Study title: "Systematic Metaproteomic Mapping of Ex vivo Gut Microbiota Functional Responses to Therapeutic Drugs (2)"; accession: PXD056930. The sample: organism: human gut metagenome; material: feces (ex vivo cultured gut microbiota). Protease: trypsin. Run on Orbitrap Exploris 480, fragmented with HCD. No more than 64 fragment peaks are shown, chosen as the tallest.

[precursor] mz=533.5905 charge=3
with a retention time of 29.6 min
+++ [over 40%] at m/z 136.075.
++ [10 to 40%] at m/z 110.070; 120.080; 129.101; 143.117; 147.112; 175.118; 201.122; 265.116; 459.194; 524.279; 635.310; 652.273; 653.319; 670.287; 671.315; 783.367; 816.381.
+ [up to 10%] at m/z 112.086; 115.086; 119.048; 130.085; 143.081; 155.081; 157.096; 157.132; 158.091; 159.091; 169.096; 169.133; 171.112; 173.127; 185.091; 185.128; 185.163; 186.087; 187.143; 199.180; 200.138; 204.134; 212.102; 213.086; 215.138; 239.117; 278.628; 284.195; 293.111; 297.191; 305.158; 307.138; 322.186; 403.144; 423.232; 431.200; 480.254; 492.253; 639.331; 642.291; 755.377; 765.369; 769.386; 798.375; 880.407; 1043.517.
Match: HTGYPGGIYETTFR [almost certain]
Molecular formula: C73H103N19O22
Theoretical neutral mass: 1597.7525 Da
Share of listed intensity explained: 73%
Measured neutral mass: 1597.750 Da
What each peak is: 136.075 [immonium Y], 816.381 [y6], 524.279 [y4], 653.319 [y5], 670.287 [b7], 120.080 [immonium F], 175.118 [y1], 459.194 [b4], 110.070 [immonium H], 783.367 [b8], 143.117 [internal-GI-28], 265.116 [internal-YE-28], 652.273 [b7-18], 635.310 [y5-18], 755.377 [a8], 171.112 [internal-GI], 293.111 [internal-YE], 307.138 [b6^2], 431.200 [a4], 642.291 [a7], 239.117 [b2], 423.232 [y3], 158.091 [y1-17], 322.186 [y2], 305.158 [y2-17], 765.369 [b8-18], 212.102 [internal-PGG], 278.628 [b5^2], 798.375 [y6-18], 155.081 [internal-PG], 112.086 [immonium R-17], 1043.517 [y9]